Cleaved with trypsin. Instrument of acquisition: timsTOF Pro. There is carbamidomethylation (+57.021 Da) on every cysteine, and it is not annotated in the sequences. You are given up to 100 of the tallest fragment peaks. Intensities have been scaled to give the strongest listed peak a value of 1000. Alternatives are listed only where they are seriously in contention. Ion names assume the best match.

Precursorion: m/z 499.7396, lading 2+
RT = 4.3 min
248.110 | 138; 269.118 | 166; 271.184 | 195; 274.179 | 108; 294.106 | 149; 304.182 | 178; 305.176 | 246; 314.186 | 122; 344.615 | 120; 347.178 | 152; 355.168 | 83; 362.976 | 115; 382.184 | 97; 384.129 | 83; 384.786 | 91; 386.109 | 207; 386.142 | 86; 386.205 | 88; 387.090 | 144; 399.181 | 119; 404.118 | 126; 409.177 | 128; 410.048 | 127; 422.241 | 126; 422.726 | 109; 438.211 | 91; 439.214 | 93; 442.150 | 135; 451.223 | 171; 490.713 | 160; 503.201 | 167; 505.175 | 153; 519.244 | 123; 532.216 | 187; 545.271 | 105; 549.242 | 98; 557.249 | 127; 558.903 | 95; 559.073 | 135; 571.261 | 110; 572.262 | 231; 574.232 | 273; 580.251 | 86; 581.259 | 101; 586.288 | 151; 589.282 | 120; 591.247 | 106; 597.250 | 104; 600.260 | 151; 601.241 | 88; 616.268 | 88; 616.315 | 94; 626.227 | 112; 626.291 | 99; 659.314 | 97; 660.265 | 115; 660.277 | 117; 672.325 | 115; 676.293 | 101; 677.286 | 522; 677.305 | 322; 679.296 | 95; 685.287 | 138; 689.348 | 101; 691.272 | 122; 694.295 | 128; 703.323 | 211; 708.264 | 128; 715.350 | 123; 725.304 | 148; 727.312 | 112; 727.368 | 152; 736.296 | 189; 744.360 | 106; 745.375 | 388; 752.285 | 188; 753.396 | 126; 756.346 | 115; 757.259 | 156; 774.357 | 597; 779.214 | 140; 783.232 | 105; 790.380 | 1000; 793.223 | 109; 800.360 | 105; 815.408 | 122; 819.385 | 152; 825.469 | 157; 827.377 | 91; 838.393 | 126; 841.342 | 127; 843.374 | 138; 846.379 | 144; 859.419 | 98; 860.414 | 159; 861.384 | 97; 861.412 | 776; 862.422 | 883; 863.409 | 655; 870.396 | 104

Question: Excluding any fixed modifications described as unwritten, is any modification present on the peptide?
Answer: No modifications to list.

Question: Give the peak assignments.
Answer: y6 at 790.380 | y7 at 861.412 | y5 at 677.305 | y4-NH3 at 532.216 | b3-H2O at 304.182 | b6 at 725.304 | b6-NH3 at 708.264 | y5-NH3 at 660.277 | y4 at 549.242

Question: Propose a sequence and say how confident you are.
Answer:
1) HAIQCDVR - 99%

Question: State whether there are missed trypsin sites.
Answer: Missed sites: 0.

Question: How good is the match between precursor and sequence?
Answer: The deviation from the calculated m/z of 499.7455 is -11.7 ppm.

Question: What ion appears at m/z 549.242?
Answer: Assignment for m/z 549.242: y4, i.e. the last 4 residues (CDVR), charge 1+.

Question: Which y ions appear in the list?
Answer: y4, y5, y6 and y7.